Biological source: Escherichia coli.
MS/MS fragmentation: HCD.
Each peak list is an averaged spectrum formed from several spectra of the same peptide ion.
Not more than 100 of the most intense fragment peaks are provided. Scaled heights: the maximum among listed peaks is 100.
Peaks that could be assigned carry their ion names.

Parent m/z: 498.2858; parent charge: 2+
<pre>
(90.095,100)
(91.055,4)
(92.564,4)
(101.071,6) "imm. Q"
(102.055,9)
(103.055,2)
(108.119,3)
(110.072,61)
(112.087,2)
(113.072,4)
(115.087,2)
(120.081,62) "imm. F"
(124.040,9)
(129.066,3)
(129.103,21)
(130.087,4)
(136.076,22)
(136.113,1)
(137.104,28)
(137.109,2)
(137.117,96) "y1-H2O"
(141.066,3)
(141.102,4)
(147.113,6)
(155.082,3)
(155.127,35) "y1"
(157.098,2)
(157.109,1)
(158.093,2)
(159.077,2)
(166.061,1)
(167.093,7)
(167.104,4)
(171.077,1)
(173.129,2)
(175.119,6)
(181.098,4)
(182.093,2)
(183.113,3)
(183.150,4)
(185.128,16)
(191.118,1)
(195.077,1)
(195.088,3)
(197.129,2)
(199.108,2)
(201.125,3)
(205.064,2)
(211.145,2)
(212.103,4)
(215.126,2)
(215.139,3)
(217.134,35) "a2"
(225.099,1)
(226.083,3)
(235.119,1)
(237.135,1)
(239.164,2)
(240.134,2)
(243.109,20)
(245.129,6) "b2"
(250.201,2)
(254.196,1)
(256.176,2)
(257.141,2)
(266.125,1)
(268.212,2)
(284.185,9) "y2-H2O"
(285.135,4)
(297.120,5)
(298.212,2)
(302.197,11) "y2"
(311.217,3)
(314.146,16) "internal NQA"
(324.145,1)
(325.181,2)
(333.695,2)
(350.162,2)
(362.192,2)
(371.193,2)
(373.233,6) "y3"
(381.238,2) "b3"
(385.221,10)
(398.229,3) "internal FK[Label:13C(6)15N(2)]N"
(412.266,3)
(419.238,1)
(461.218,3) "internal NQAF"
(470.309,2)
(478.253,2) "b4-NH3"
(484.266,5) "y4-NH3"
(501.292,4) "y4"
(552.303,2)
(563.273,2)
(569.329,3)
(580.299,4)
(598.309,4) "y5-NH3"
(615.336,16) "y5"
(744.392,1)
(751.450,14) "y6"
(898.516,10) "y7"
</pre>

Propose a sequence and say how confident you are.
1. PFK[Label:13C(6)15N(2)]NQAFK[Label:13C(6)15N(2)] (prob. 99%)